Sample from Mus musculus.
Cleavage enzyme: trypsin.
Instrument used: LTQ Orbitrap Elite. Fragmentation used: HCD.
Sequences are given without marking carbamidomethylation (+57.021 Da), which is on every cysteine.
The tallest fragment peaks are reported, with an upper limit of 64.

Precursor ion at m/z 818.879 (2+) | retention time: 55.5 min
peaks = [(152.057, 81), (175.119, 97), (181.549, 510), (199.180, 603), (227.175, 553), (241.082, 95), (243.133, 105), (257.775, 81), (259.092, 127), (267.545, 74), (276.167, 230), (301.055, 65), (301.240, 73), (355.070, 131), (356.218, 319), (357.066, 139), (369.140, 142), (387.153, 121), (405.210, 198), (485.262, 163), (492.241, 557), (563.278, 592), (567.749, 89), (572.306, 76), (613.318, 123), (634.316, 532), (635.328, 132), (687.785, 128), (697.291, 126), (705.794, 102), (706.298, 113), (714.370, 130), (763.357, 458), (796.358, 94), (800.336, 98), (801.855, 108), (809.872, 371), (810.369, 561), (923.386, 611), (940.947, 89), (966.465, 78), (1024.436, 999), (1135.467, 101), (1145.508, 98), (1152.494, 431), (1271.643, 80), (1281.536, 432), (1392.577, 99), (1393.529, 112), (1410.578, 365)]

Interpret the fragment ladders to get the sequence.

The precursor sits at m/z 818.879 with charge 2+, so the neutral mass is 1635.743 Da.

For the y series, read from the C-terminus and start from water plus a proton (19.018):
y1 175.119: +156.101 = R
y2 276.167: +101.048 = T
y3 405.210: +129.043 = E
y4 492.241: +87.031 = S
y5 563.278: +71.037 = A
y6 634.316: +71.038 = A
y7 763.357: +129.041 = E
y8 923.386: +160.029 = C(+57.02)
y9 1024.436: +101.050 = T
y10 1152.494: +128.058 = Q
y11 1281.536: +129.042 = E
y12 1410.578: +129.042 = E
From the end of the y ladder to the whole peptide (MH+): 226.17 = tentatively L/I + L/I

The b ladder begins at 1.007 (a proton) and is read from the N-terminus:
b2 227.175: +226.168 = tentatively L/I + L/I
b3 356.218: +129.043 = E
b4 485.262: +129.044 = E
b5 613.318: +128.056 = Q
b6 714.370: +101.052 = T
b? 1145.508: +431.138 = a gap of unknown composition

That gives [226.168 Da]EEQTCEAASETR; these steps do not settle the rest.

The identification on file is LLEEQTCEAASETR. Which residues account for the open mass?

226.168: LL, 226.168 by calculation
Whole peptide: calculated 1635.741 Da, measured 1635.743.

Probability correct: 99%
Ions assigned:
175.119 y1
276.167 y2
405.210 y3
492.241 y4
563.278 y5
634.316 y6
763.357 y7
923.386 y8
1024.436 y9
1152.494 y10
1281.536 y11
1410.578 y12
705.794 y12²⁺
227.175 b2
356.218 b3
485.262 b4
613.318 b5
714.370 b6
1145.508 b10
1135.467 y10-NH3
567.749 y10-H2O²⁺
1392.577 y12-H2O
199.180 a2
809.872 precursor-H2O²⁺
810.369 precursor-NH3²⁺
241.082 int(EE-H2O)
243.133 int(LE)
259.092 int(EE)
369.140 int(EEQ-H2O)
387.153 int(EEQ)
706.298 y12²⁺ M+1